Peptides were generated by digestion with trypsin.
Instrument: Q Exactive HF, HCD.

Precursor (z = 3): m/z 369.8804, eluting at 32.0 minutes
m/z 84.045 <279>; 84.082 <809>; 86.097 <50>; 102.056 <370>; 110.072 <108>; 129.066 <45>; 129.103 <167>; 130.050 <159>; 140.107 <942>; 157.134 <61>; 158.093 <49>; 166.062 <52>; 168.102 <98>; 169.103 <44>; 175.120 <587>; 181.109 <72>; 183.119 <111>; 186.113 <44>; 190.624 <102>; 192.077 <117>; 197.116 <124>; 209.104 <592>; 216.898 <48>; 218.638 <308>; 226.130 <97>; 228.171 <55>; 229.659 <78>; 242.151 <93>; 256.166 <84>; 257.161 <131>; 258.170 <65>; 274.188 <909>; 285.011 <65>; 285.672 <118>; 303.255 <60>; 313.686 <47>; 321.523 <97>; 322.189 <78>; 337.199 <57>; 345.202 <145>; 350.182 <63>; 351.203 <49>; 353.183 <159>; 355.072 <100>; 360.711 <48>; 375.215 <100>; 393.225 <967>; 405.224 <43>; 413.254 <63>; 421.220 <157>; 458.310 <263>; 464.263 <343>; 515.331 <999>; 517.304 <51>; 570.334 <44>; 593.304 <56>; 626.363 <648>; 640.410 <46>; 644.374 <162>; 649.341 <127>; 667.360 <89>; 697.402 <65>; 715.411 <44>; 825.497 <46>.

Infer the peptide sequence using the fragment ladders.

Precursor m/z = 369.8804, charge = 3+, neutral mass = 1106.619 Da.

For the y series, read from the C-terminus and start from water plus a proton (19.018):
y1 175.120: +156.102 = R
y2 274.188: +99.068 = V
y 458.310: +184.122 = a gap consistent with A + L/I
y 515.331: +57.021 = G
y 644.374: +129.043 = E
y 715.411: +71.037 = A
What is left from the last y ion to MH+: 392.22 = an unassigned stretch

b ladder, starting at 1.007 for a proton, read from the N-terminus:
b2 209.104: +208.097 = a gap consistent with A + H
b 393.225: +184.121 = a gap consistent with A + L/I
b 464.263: +71.038 = A
b 593.304: +129.041 = E

Combined: [208.097 Da][184.121 Da]AEG[184.122 Da]VR. These steps give only the mass of each gap.

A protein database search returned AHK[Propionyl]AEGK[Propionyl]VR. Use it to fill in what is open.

The gap of 208.097 is AH, calculated 208.096.
The gap of 184.121 is K[Propionyl], calculated 184.121.
The gap of 184.122 is K[Propionyl], calculated 184.121.
Peptide mass: 1106.620 Da (calculated).

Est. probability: 90%
What each peak is: 175.120 y1 +R; 274.188 y2 +V; 458.310 y3 +K[Propionyl]; 229.659 y3(2+); 515.331 y4 +G; 258.170 y4(2+); 644.374 y5 +E; 715.411 y6 +A; 209.104 b2 +AH; 393.225 b3 +K[Propionyl]; 197.116 b3(2+); 464.263 b4 +A; 593.304 b5 +E; 158.093 y1-NH3; 257.161 y2-NH3; 626.363 y5-H2O; 313.686 y5-H2O(2+); 697.402 y6-H2O; 375.215 b3-H2O; 181.109 a2; 228.171 int K[Propionyl]A-CO; 242.151 int GK[Propionyl]; 256.166 int K[Propionyl]A; 322.189 int HK[Propionyl]; 84.045 immonium E-H2O; 102.056 immonium E; 110.072 immonium H